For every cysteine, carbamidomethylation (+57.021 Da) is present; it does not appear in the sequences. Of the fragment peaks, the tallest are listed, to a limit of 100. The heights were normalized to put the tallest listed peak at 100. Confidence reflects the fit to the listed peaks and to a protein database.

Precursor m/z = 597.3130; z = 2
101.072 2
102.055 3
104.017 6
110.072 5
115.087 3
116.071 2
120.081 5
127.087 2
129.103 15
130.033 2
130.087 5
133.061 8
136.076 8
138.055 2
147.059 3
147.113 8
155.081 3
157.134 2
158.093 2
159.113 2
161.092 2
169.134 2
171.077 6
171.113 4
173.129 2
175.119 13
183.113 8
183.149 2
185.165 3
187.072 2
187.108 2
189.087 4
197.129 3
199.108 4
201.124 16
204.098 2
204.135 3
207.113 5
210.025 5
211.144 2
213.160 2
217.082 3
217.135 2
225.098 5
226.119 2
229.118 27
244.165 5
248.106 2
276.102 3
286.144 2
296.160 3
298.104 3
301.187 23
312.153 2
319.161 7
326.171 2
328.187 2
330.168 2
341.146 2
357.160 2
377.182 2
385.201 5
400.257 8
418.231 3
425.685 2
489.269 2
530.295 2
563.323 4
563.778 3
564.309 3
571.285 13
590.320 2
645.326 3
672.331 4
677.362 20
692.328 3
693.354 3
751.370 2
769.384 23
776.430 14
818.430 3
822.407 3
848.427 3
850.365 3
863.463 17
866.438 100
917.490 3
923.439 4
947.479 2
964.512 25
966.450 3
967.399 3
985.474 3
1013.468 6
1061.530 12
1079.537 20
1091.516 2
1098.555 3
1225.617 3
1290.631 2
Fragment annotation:
m/z 175.12: y_1 +R
m/z 571.29: y_5
m/z 286.14: y_5++
m/z 672.33: y_6 +T
m/z 769.38: y_7 +P
m/z 866.44: y_8 +P
m/z 229.12: b_2 +LD
m/z 328.19: b_3 +V
m/z 158.09: y_1-NH3
m/z 751.37: y_7-H2O
m/z 848.43: y_8-H2O
m/z 201.12: a_2
m/z 296.16: int. PPT
m/z 312.15: int. DVP
Leading candidate: LDVPPTPSPDR (strong)
Molecular formula: C52H84N14O18 | Calculated monoisotopic mass: 1192.6088 Da | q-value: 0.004 | From protein: C2 domain-containing protein (Tb07.28B13.500, Q57WH0) | Residues: 1041-1051 | Species: Trypanosoma brucei | Measured neutral mass: 1192.611 Da | Stretches of unproven order: L1-D2, P7-D10
Looks chimeric with: IDTSVNYVGPK (2+), giving y_1 147.11, y_2 244.17, y_3 301.19, b_3 330.17, y_4 400.26, y_5 563.32, y_6 677.36, y_7 776.43, y_8 863.46, y_9 964.51, y_10 1079.54

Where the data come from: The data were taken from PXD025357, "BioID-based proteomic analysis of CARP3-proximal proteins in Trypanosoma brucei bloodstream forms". Sample source (organism): Trypanosoma brucei. Sample details: material: cells; time: bloodstream form. Proteins were subjected to digestion with trypsin. The measurements were made on Q Exactive. Fragment m/z values are singly charged equivalents where a charge could be assigned, and as recorded otherwise.